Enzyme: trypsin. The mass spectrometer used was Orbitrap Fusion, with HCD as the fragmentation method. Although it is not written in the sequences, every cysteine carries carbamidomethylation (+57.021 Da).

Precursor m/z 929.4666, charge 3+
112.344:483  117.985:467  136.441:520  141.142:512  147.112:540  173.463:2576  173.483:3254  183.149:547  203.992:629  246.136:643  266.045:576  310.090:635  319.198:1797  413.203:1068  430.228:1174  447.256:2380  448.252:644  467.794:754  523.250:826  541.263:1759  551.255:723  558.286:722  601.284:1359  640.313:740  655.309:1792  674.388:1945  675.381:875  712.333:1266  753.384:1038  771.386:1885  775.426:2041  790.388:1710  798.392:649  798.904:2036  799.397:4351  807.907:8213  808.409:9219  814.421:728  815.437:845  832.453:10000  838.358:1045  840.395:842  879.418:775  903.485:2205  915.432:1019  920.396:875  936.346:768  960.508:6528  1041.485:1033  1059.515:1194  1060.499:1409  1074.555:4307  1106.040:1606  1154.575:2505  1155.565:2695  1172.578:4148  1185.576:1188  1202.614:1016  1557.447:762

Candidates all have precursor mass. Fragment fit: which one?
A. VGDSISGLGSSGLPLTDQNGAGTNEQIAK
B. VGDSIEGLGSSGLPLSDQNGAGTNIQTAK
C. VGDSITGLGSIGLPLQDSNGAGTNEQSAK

The peptide is VGDSIEGLGSSGLPLSDQNGAGTNIQTAK (B).

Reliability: confident, 99%
Peak labels: y1 +K = 147.112; y3 +TA = 319.198; y4 +Q = 447.256; y6 +NI = 674.388; y7 +T = 775.426; y8 +G = 832.453; y9 +A = 903.485; y10 +G = 960.508; y11 +N = 1074.555; y12 +Q = 1202.614; y16++ = 807.907; b6 = 601.284; b8 +GL = 771.386; b10 +GS = 915.432; b13 +SGL = 1172.578; y4-NH3 = 430.228; y8-NH3 = 815.437; y12-NH3 = 1185.576; y16-H2O++ = 798.904; y16-NH3++ = 799.397; b8-H2O = 753.384; b12-H2O = 1041.485; b13-H2O = 1154.575; internal PLSD = 413.203; internal PLSDQ = 541.263; y16++ isotope = 808.409